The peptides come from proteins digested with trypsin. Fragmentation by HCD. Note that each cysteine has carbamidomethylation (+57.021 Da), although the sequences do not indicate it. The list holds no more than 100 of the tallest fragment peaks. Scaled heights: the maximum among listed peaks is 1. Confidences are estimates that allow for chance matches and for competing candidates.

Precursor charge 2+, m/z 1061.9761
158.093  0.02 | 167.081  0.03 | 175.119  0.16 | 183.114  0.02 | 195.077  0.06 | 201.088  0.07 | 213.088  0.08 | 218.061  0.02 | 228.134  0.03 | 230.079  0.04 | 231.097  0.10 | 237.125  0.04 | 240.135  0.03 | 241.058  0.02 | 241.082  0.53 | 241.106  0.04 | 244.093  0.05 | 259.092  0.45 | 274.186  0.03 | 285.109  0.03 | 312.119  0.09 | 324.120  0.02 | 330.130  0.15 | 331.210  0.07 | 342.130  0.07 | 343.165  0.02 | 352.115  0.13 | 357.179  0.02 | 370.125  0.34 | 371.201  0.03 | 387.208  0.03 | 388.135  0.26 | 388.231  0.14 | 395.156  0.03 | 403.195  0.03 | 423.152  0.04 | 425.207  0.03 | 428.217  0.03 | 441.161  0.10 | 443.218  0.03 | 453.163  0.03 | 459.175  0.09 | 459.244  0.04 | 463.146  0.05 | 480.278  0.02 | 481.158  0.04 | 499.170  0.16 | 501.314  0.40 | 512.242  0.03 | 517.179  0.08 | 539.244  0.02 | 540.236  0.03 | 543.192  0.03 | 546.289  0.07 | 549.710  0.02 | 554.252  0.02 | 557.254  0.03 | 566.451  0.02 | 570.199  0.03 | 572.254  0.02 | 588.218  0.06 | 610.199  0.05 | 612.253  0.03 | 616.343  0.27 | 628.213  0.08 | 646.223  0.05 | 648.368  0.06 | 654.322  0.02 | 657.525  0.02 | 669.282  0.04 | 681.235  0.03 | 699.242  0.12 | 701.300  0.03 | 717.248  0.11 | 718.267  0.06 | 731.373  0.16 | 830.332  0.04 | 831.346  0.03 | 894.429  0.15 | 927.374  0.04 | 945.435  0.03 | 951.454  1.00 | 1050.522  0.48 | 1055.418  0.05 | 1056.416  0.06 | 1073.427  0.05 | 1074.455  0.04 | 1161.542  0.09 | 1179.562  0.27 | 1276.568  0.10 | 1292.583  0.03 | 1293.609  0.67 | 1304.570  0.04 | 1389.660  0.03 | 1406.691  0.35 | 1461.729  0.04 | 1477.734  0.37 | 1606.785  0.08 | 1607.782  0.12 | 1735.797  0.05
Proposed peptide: EEEEEALNEVGYDDLGGVR
How sure: 99%
Mods: none; Formula: C88H135N23O38; Theoretical neutral mass: 2121.9338 Da; Share of listed intensity explained: 79%; Cleavages seen: 17 of 18; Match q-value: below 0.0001; Residues the ladder does not order: none
Assigned peaks: 951.454 y9, 1293.609 y12, 241.082 b2-H2O, 1050.522 y10, 259.092 b2, 501.314 y5, 1477.734 y14, 1406.691 y13, 370.125 b3-H2O, 1179.562 y11, 616.343 y6, 388.135 b3, 731.373 y7, 499.170 b4-H2O, 175.119 y1, 894.429 y8, 330.130 int EEA, 388.231 y4, 1607.782 y15+i, 699.242 b6-H2O, 717.248 b6, 231.097 a2, 1276.568 y12-NH3, 459.175 int EEEA, 312.119 int EEA-H2O, 1161.542 y11-H2O, 517.179 b4, 628.213 b5-H2O, 1606.785 y15, 201.088 int EA, 331.210 y3, 1056.416 b9-H2O+i, 1735.797 y16, 646.223 b5, 1073.427 b9, 244.093 int NE, 1055.418 b9-H2O, 830.332 b7, 1389.660 y13-NH3, 371.201 y4-NH3, 228.134 int LN, 274.186 y2, 428.217 int EALN, 158.093 y1-NH3, 357.179 int LNE